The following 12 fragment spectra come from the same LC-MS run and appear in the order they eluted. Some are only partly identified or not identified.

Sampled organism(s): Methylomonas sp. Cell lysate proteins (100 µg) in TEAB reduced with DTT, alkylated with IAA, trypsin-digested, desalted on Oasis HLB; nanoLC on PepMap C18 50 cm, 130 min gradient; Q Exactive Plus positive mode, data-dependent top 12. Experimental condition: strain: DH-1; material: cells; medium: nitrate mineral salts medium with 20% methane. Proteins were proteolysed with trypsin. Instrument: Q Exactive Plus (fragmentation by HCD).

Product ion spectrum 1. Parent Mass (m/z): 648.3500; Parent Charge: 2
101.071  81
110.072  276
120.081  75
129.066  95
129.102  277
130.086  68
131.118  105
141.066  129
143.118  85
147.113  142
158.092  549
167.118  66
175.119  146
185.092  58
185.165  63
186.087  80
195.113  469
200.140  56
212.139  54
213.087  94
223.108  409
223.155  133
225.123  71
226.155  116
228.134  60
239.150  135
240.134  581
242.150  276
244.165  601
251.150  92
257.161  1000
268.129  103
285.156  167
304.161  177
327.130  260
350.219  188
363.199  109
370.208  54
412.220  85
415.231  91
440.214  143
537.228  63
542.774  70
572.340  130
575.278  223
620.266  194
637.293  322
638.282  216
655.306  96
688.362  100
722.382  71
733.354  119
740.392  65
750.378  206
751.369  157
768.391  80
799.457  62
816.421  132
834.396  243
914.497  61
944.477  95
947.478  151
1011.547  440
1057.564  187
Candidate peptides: {"(+57.02)-QVPDNLGGTIPK": "90%"}
Error: -2.1 ppm
Fragment assignments: {"101.071": "imm. Q", "129.102": "y1-H2O", "130.086": "y1-NH3", "147.113": "y1", "158.092": "a1", "186.087": "b1", "226.155": "y2-H2O", "228.134": "int. LGG", "244.165": "y2", "257.161": "a2", "268.129": "b2-NH3", "285.156": "b2", "327.130": "int. PDN", "440.214": "int. PDNL", "572.340": "y6", "914.497": "y9", "1011.547": "y10"}

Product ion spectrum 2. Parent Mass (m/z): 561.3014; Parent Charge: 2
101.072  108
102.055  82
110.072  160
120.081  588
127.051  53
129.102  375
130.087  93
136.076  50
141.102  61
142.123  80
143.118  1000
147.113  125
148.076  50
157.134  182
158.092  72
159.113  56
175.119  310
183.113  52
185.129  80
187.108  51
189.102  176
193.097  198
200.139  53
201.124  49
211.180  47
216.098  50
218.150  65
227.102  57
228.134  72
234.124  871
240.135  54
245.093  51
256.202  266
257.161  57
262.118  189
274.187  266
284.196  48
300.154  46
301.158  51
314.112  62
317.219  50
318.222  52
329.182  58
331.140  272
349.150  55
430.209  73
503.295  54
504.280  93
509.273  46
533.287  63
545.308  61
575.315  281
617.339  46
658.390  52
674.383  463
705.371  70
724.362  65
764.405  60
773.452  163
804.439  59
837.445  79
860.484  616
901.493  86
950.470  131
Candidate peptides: {"(+57.02)-GFSVVATEVR": "65%", "none of these": "35%"}
Fragment assignments: {"102.055": "imm. E", "120.081": "imm. F", "158.092": "y1-NH3", "159.113": "int. SV-CO", "175.119": "y1", "187.108": "int. SV", "234.124": "a2", "257.161": "y2-NH3", "262.118": "b2", "274.187": "y2", "329.182": "y6-NH3(2+)", "331.140": "b3-H2O", "349.150": "b3", "430.209": "b4-H2O", "504.280": "y4", "575.315": "y5", "674.383": "y6", "773.452": "y7", "860.484": "y8"}

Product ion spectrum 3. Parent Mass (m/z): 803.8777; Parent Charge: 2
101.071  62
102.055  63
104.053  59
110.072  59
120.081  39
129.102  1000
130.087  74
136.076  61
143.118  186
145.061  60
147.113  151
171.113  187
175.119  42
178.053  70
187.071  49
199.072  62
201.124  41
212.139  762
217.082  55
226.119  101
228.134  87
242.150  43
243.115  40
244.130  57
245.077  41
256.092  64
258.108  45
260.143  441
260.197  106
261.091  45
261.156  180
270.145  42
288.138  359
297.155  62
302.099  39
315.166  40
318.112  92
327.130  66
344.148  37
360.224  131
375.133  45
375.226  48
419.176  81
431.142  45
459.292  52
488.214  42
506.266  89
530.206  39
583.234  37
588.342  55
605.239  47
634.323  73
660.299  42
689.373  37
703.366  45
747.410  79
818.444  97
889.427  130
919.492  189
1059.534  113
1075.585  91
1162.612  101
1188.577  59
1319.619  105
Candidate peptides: {"(+57.02)-VMMEGLGEDEVVNK": "70%", "none of these": "30%"}
Fragment assignments: {"102.055": "imm. E", "104.053": "imm. M", "129.102": "a1", "130.087": "y1-NH3", "143.118": "int. GL-CO", "147.113": "y1", "171.113": "int. GL", "187.071": "int. EG", "217.082": "int. ED-CO", "228.134": "int. GLG", "244.130": "y2-NH3", "245.077": "int. ED", "260.143": "a2", "261.091": "int. ME", "261.156": "y2", "288.138": "b2", "302.099": "int. GED", "318.112": "int. MEG", "344.148": "int. DEV", "360.224": "y3", "419.176": "b3", "431.142": "int. GEDE", "459.292": "y4", "530.206": "b4-H2O", "588.342": "y5", "605.239": "b5", "703.366": "y6", "889.427": "y8", "1059.534": "y10", "1188.577": "y11", "1319.619": "y12"}

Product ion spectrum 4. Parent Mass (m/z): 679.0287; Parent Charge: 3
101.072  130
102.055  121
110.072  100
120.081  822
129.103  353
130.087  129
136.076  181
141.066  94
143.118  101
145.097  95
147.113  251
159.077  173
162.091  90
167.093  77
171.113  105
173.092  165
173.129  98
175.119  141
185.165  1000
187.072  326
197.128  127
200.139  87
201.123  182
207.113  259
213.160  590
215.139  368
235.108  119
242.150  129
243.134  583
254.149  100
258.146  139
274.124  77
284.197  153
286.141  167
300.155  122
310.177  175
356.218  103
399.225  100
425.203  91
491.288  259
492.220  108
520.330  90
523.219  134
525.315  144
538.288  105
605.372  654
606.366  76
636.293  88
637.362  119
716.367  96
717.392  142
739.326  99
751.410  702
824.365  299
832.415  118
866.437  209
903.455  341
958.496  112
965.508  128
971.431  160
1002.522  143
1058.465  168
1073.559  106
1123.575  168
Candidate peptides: {"LVIELETNGTVDPEH(+57.02)AIK": "40%", "none of these": "60%"}
Fragment assignments: {"102.055": "imm. E", "110.072": "imm. H", "129.103": "y1-H2O", "130.087": "y1-NH3", "147.113": "y1", "185.165": "a2", "213.160": "b2", "258.146": "int. GTV", "356.218": "int. IEL", "492.220": "int. PEH(+57.02)A", "525.315": "y4", "751.410": "y6", "866.437": "y7", "903.455": "y16-NH3(2+)", "965.508": "y8", "1123.575": "y10"}

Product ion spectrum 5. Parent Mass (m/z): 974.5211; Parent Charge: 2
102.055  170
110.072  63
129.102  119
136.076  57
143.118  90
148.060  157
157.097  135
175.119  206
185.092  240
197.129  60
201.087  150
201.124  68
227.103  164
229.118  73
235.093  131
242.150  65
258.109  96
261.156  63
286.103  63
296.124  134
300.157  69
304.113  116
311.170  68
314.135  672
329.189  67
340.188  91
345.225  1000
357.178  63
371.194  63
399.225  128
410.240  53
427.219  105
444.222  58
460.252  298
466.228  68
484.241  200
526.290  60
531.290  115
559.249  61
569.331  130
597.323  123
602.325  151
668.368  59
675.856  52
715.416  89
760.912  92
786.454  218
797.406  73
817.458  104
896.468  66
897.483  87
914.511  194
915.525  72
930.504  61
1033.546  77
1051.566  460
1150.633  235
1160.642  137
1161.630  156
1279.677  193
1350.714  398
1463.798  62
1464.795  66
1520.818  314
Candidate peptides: {"SPEIGIAEVHQALAAN(+0.98)GLR isolated at M+1": "90%"}
Fragment assignments: {"102.055": "imm. E", "110.072": "imm. H", "157.097": "a2", "175.119": "y1", "185.092": "b2", "201.087": "int. AE", "201.124": "int. EV-CO", "227.103": "int. PE", "229.118": "int. EV", "242.150": "int. GIA", "258.109": "int. AAN(+0.98)", "296.124": "b3-H2O", "300.157": "int. EIG", "314.135": "b3", "340.188": "int. PEI", "345.225": "y3", "357.178": "int. AN(+0.98)GL", "371.194": "int. GIAE", "399.225": "a4", "427.219": "b4", "460.252": "y4", "466.228": "b5-H2O", "484.241": "b5", "526.290": "y10(2+)", "531.290": "y5", "569.331": "a6", "597.323": "b6", "602.325": "y6", "668.368": "b7", "675.856": "y13(2+)", "715.416": "y7", "760.912": "y15(2+)", "786.454": "y8", "797.406": "b8", "817.458": "y16(2+)", "896.468": "b9", "897.483": "y9-NH3", "914.511": "y9", "930.504": "y18(2+)", "1051.566": "y10", "1150.633": "y11", "1279.677": "y12", "1350.714": "y13", "1463.798": "y14", "1464.795": "y14 13C", "1520.818": "y15"}

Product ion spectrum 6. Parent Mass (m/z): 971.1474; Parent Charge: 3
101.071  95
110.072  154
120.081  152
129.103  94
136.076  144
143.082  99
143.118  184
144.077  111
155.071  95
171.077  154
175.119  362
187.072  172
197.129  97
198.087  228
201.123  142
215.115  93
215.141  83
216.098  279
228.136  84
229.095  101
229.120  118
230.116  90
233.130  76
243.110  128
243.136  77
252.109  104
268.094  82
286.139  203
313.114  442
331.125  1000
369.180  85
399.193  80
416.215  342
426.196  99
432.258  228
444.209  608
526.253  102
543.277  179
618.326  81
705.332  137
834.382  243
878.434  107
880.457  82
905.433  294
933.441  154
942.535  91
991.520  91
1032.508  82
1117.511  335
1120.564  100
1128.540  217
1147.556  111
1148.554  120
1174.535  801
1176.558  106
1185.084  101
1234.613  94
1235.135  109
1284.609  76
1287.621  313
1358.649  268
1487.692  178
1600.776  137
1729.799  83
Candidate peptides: {"(+57.02)-GTDIVLGGNLNAELEALGPDASEADKER": "70%", "none of these": "30%"}
Fragment assignments: {"175.119": "y1", "187.072": "int. DA", "198.087": "b2-H2O", "201.123": "int. DI-CO", "215.141": "int. EL-CO", "216.098": "b2", "228.136": "int. NL", "229.095": "int. GGN", "229.120": "int. DI", "243.136": "int. EL", "313.114": "b3-H2O", "331.125": "b3", "416.215": "a4", "426.196": "b4-H2O", "432.258": "y3", "444.209": "b4", "543.277": "b5", "618.326": "y5", "905.433": "y8", "1117.511": "y10", "1128.540": "y22(2+)", "1174.535": "y11", "1185.084": "y23(2+)", "1234.613": "y24(2+)", "1287.621": "y12", "1358.649": "y13", "1487.692": "y14", "1600.776": "y15"}

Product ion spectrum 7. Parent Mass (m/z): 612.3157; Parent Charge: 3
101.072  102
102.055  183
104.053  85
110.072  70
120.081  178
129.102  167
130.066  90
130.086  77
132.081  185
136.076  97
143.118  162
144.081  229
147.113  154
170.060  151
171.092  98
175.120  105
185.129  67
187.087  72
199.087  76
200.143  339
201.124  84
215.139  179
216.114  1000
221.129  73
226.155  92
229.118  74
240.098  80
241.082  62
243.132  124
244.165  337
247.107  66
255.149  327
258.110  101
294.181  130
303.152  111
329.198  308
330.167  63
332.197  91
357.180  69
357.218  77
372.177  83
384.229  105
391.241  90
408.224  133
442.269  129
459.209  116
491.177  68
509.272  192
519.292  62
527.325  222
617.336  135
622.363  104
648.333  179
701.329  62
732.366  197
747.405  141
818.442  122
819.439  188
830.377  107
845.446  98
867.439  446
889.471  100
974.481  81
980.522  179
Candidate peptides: {"IETDLEELAAVEQFPK isolated at M+3": "90%"}
Protein: Translation initiation factor IF-3 (infC, A0AA91I4W0)
Residues: 130-145
Fragment assignments: {"101.072": "imm. Q", "102.055": "imm. E", "120.081": "imm. F", "129.102": "y1-H2O", "130.086": "y1-NH3", "147.113": "y1", "215.139": "a2", "226.155": "y2-H2O", "243.132": "b2", "244.165": "y2", "330.167": "int. TDL", "372.177": "int. LEE", "459.209": "b4", "519.292": "y4", "648.333": "y5", "701.329": "b6", "747.405": "y6", "818.442": "y7", "819.439": "y7 13C", "830.377": "b7", "889.471": "y8"}

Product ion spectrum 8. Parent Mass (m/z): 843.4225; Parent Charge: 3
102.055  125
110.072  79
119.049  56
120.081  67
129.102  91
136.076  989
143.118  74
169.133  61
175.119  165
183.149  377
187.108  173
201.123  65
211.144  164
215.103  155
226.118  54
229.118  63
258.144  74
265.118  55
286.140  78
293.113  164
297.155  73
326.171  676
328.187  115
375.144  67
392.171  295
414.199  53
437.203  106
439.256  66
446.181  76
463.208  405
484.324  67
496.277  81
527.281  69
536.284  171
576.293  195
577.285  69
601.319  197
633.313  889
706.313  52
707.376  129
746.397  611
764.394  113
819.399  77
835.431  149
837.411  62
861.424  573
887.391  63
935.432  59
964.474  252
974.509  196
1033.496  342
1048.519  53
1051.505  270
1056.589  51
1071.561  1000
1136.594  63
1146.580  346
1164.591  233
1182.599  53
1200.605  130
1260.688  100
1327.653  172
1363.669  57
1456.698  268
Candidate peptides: {"DVLLEHGAESLYEPLDLGIAGC(+57.02)R isolated at M+1": "99%"}
Protein: ATP phosphoribosyltransferase (hisG, A0A177PEN0)
Residues: 72-94
Fragment assignments: {"102.055": "imm. E", "110.072": "imm. H", "136.076": "imm. Y", "175.119": "y1", "183.149": "int. PL-CO", "187.108": "a2", "201.123": "int. SL", "211.144": "int. PL", "215.103": "b2", "229.118": "int. LD", "265.118": "int. YE-CO", "286.140": "int. DLG", "293.113": "int. YE", "326.171": "int. PLD", "328.187": "b3", "375.144": "y3-NH3", "392.171": "y3", "439.256": "int. PLDL", "446.181": "y4-NH3", "463.208": "y4", "496.277": "int. PLDLG", "527.281": "y10-H2O(2+)", "536.284": "y10(2+)", "576.293": "y5", "633.313": "y6", "707.376": "b6", "746.397": "y7", "764.394": "b7", "835.431": "b8", "837.411": "prec-NH3(3+)", "861.424": "y8", "964.474": "b9", "974.509": "y9", "1033.496": "b10-H2O", "1051.505": "b10", "1071.561": "y10", "1136.594": "a11", "1146.580": "b11-H2O", "1164.591": "b11", "1182.599": "y11-H2O", "1200.605": "y11", "1327.653": "b12", "1363.669": "y12", "1456.698": "b13"}

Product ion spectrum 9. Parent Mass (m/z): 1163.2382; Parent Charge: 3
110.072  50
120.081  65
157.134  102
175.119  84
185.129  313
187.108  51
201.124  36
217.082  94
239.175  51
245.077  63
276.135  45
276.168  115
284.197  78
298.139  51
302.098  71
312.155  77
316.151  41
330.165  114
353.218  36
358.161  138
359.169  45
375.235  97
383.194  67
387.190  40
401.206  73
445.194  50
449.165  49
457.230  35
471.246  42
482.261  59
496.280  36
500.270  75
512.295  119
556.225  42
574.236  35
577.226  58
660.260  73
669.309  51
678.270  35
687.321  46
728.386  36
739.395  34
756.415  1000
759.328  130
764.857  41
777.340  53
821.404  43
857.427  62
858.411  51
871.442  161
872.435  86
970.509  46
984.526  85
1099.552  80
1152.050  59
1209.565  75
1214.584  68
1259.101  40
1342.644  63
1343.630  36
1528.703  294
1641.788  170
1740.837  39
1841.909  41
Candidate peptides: {"LAVSELDELVN(+0.98)GEFQTVIGEQDDIDPFHVTR isolated at M+1": "90%"}
Protein: 2-oxoglutarate dehydrogenase E1 component (sucA, A0A291IK60)
Residues: 790-820
Fragment assignments: {"110.072": "imm. H", "120.081": "imm. F", "157.134": "a2", "175.119": "y1", "185.129": "b2", "187.108": "int. VS", "201.124": "int. TV", "217.082": "int. SE", "245.077": "int. DE", "276.135": "int. FQ", "276.168": "y2", "284.197": "b3", "298.139": "int. VSE-H2O", "302.098": "int. N(+0.98)GE", "312.155": "int. SEL-H2O", "316.151": "int. VSE", "330.165": "int. SEL", "353.218": "b4-H2O", "358.161": "int. ELD", "375.235": "y3", "387.190": "int. AVSE", "445.194": "int. SELD", "449.165": "int. N(+0.98)GEF", "457.230": "int. DELV", "471.246": "int. LDEL", "482.261": "b5-H2O", "500.270": "b5", "512.295": "y4", "728.386": "b7", "739.395": "y6-NH3", "756.415": "y6", "764.857": "y13(2+)", "821.404": "y14(2+)", "857.427": "b8", "871.442": "y7", "970.509": "b9", "984.526": "y8", "1099.552": "y9", "1152.050": "y20(2+)", "1209.565": "y21(2+)", "1214.584": "y10", "1259.101": "y22(2+)", "1342.644": "y11", "1528.703": "y13", "1641.788": "y14", "1841.909": "y16"}

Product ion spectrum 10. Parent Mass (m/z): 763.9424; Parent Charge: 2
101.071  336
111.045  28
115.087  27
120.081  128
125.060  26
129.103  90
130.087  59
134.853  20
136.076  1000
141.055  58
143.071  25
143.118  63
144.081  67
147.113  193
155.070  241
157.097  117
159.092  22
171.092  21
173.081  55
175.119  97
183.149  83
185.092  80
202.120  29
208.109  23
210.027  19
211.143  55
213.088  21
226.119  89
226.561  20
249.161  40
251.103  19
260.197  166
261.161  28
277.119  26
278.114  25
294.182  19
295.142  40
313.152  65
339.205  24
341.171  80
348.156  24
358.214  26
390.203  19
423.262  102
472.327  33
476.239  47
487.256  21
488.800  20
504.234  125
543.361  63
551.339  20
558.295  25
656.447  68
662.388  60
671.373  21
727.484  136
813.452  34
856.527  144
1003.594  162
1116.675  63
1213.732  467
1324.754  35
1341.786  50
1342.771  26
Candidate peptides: {"SPQPLFEALAAILR isolated at M+1": "99%"}
Fragment assignments: {"101.071": "imm. Q", "120.081": "imm. F", "157.097": "a2", "175.119": "y1", "185.092": "b2", "295.142": "b3-H2O", "313.152": "b3", "339.205": "int. QPL", "348.156": "int. FEA", "358.214": "int. PLF", "390.203": "int. LFE", "472.327": "y4", "487.256": "int. PLFE", "543.361": "y5", "558.295": "int. PLFEA", "656.447": "y6", "662.388": "y12-H2O(2+)", "671.373": "int. PLFEAL", "727.484": "y7", "856.527": "y8", "1003.594": "y9", "1116.675": "y10", "1213.732": "y11", "1324.754": "y12-NH3", "1341.786": "y12"}

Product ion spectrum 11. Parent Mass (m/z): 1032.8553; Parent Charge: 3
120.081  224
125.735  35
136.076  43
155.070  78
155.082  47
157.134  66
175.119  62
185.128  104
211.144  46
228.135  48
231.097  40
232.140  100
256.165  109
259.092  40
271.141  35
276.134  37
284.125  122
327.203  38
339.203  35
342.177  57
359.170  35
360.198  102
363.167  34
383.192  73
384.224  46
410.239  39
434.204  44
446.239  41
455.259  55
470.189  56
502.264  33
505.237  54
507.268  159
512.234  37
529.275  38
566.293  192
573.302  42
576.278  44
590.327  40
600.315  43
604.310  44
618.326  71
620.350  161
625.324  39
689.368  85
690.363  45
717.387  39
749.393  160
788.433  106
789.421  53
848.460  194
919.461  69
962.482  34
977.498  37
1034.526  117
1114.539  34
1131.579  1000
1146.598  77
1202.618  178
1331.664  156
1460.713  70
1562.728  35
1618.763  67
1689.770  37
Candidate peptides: {"ALAAGAYAVMLGGLFAGTEEAPGEVELFQGR isolated at M+1": "99%"}
Protein: Inosine-5'-monophosphate dehydrogenase (guaB, A0A177NNT0)
Residues: 348-378
Fragment assignments: {"120.081": "imm. F", "136.076": "imm. Y", "155.082": "int. PG", "157.134": "a2", "175.119": "y1", "185.128": "b2", "228.135": "int. LGG", "231.097": "int. TE", "232.140": "y2", "256.165": "b3", "259.092": "int. EE", "271.141": "int. AAGA", "276.134": "int. FQ", "284.125": "int. PGE", "327.203": "b4", "360.198": "y3", "363.167": "int. AGAY", "383.192": "int. PGEV", "384.224": "b5", "446.239": "int. LFQG", "455.259": "b6", "507.268": "y4", "512.234": "int. PGEVE", "566.293": "y10(2+)", "590.327": "a7", "600.315": "b7-H2O", "618.326": "b7", "620.350": "y5", "625.324": "int. PGEVEL", "689.368": "b8", "749.393": "y6", "788.433": "b9", "848.460": "y7", "919.461": "b10", "977.498": "y8", "1034.526": "y9", "1114.539": "y10-NH3", "1131.579": "y10", "1146.598": "b13", "1202.618": "y11", "1331.664": "y12", "1460.713": "y13", "1618.763": "y15"}

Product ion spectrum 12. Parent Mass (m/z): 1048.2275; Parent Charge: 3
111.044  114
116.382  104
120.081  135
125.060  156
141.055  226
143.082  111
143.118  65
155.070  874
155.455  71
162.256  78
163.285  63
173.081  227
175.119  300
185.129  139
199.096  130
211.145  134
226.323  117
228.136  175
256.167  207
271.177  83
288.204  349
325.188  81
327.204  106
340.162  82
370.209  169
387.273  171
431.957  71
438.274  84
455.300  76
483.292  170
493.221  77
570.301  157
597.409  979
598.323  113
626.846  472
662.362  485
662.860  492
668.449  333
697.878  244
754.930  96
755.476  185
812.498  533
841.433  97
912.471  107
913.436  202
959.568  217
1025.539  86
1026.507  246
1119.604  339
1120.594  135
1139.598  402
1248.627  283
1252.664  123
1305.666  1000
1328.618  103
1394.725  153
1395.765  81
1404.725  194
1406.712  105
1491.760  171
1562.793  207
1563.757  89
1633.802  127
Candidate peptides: {"AALNLDAEDLLLAALAASVGEC(+57.02)FGSAPLVLR isolated at M+2": "99%"}
Fragment assignments: {"120.081": "imm. F", "143.082": "b2", "175.119": "y1", "185.129": "int. AL", "211.145": "int. PL", "228.136": "int. LN", "256.167": "b3", "271.177": "y2-NH3", "288.204": "y2", "327.204": "int. AALA", "370.209": "b4", "387.273": "y3", "455.300": "a5", "483.292": "b5", "597.409": "y5", "598.323": "b6", "668.449": "y6", "755.476": "y7", "812.498": "y8", "913.436": "b9", "959.568": "y9", "1026.507": "b10", "1119.604": "y10", "1139.598": "b11", "1248.627": "y11", "1252.664": "b12", "1305.666": "y12", "1394.725": "b14", "1404.725": "y13", "1491.760": "y14", "1562.793": "y15"}